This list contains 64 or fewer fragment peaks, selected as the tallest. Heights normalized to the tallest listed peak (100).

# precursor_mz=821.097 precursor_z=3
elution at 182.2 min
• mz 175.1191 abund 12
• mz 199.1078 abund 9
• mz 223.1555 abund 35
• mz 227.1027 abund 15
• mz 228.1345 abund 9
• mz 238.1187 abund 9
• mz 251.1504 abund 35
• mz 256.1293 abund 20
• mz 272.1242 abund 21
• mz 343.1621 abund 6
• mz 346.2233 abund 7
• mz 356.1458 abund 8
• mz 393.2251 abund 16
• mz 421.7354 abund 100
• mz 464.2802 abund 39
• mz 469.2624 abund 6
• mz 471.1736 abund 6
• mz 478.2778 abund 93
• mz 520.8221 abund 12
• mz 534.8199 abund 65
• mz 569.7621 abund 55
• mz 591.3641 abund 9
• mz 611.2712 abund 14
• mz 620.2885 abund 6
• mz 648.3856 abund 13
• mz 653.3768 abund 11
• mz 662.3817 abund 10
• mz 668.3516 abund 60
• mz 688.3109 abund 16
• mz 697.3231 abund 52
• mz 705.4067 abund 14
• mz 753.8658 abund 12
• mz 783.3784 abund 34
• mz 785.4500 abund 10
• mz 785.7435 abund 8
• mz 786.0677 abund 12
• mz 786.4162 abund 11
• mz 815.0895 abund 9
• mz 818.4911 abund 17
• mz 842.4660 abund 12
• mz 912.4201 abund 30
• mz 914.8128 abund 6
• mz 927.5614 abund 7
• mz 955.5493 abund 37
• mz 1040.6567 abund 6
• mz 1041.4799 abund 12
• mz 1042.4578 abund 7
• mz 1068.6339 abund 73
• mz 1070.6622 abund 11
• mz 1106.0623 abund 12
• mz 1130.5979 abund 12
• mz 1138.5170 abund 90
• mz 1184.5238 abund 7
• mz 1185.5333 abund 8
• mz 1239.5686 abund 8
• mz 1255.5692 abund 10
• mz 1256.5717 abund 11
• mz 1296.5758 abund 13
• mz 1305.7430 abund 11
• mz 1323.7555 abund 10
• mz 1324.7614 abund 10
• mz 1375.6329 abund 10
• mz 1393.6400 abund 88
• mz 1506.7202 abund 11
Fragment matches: 421.74 is b8 2+ | 478.28 is b4 | 1138.52 is y10 | 1393.64 is y13 | 1068.63 is b10 | 534.82 is b10 2+ | 668.35 is y6 | 569.76 is y10 2+ | 697.32 is y13 2+ | 955.55 is b9 | 251.15 is b2 | 223.16 is a2 | 783.38 is y7 | 912.42 is y8 | 256.13 is internal-PGT | 393.23 is b7 2+ | 227.10 is internal-PE | 611.27 is internal-PGTPEE | 1296.58 is y12 | 648.39 is b6 | 175.12 is y1 | 842.47 is b8 | 1106.06 is y21 2+ | 753.87 is y14 2+ | 1305.74 is b13-H2O | 1506.72 is y14 | 653.38 is b13-H2O 2+ | 1375.63 is y13-H2O | 1324.76 is b13 isotope | 1323.76 is b13 | 785.45 is b7 | 662.38 is b13 2+ | 199.11 is internal-TP | 815.09 is p-H2O 3+ | 228.13 is internal-LN | 238.12 is internal-PGT-H2O | 591.36 is b5 | 356.15 is internal-PEE | 1239.57 is y11 | 346.22 is b3-H2O | 620.29 is y11 2+ | 471.17 is internal-PEEN(deam)
Possible sequences:
#1 HILNLGHGILPGTPEEN(deam)GAAFFR | 99%
Molecular formula: C112H169N31O32
Calculated mass: 2460.2550 Da
Intensity explained: 82%
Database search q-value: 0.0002
Measured neutral mass: 2460.269 Da

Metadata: Recorded for this sample: organism: Synechococcus; treatment: cyanophage infection. Enzyme: trypsin. The measurements used Q Exactive as the mass spectrometer and HCD for fragmentation.